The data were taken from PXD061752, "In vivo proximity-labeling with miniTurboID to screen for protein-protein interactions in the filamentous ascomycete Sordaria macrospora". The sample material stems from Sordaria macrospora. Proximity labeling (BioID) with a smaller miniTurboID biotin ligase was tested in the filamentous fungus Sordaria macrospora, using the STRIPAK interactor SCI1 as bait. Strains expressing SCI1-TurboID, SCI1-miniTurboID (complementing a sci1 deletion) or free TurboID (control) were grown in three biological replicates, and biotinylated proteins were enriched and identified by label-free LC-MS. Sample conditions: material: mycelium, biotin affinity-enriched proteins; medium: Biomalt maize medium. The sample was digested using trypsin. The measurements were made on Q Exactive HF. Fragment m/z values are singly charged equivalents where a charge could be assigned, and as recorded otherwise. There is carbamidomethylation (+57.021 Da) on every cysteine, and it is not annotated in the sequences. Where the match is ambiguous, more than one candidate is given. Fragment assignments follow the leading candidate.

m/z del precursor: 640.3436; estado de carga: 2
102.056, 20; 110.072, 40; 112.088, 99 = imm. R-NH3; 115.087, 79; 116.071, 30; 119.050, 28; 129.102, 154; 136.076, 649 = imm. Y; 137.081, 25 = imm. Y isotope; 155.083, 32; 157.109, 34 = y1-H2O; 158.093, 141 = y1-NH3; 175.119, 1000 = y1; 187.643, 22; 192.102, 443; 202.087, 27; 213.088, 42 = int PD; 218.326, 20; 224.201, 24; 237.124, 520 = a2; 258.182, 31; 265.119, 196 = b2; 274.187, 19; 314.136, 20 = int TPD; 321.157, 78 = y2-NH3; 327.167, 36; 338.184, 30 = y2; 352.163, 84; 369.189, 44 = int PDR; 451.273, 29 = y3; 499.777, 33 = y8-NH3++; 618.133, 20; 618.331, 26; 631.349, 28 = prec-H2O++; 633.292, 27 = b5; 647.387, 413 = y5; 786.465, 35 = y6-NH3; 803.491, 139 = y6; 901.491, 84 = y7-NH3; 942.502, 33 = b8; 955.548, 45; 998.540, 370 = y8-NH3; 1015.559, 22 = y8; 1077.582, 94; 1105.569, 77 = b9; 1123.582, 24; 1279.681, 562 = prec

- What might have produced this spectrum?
  YTPDRPVLYR
Assignment confidence: 99%

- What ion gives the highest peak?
  The ion at m/z 175.119 is y1, corresponding to the last residue (R), charge 1+.

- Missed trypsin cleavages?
  Missed sites: 0.

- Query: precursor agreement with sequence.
  Error in ppm: +0.4 (calculated m/z 640.3433).

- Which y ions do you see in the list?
  y1, y2, y3, y5, y6 and y8.